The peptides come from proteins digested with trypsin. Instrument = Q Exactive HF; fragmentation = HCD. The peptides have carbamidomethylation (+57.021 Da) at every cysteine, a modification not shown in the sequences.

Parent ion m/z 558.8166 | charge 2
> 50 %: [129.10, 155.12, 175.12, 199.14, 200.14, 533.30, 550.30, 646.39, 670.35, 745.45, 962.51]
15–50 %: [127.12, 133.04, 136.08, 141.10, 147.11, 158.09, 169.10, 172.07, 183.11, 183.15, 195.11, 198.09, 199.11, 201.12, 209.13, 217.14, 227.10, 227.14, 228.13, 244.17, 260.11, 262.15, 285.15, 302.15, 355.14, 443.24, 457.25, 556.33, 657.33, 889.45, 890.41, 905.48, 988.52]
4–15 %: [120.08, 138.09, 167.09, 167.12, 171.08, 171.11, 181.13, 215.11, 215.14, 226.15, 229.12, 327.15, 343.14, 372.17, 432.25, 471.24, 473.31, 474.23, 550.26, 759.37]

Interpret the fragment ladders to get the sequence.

The precursor, m/z 558.8166 with charge state 2+, has neutral mass 1115.619 Da.

y series, reading in from the C-terminus, initial value water plus a proton (19.018):
y1 175.12: +156.10 = R
y? 432.25: +257.13 = a gap (could be A + W, or E + K, or R + T, in either order)
y? 533.30: +101.05 = T
y? 646.39: +113.09 = L/I
y? 745.45: +99.06 = V
y? 905.48: +160.03 = C(+57.02)
y? 962.51: +57.03 = G
Spacing between the final y ion and MH+: 154.12 = K with the terminal +26.02

With a proton (1.007) as the starting point, the b ladder from the N-terminus reads:
b1 155.12: +154.11 = K with the terminal +26.02
b3 372.17: +217.05 = a gap (could be C(+57.02) + G, in either order)
b4 471.24: +99.07 = V

These steps get as far as (+26)-KGCVLT(257.13 Da)R, leaving the gaps open. L = Leu or Ile.

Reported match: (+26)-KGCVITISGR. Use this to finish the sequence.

257.13 Da is ISG, whose residues add up to 257.138.
Calculated mass 1115.612 Da; observed 1115.619 Da.

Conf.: 90%
Peak assignments: 127.12 is a1 | 133.04 is Imm-C(cam) | 155.12 is b1 | 158.09 is y1-NH3 | 175.12 is y1 | 183.11 is internal IS-H2O | 195.11 is b2-NH3 | 201.12 is internal IS | 215.11 is y2-NH3 | 215.14 is internal IT | 260.11 is internal CV | 302.15 is y3-NH3 | 355.14 is b3-NH3 | 372.17 is b3 | 432.25 is y4 | 443.24 is b8++ | 471.24 is b4 | 533.30 is y5 | 550.30 is parent-NH3++ | 646.39 is y6 | 745.45 is y7 | 905.48 is y8 | 962.51 is y9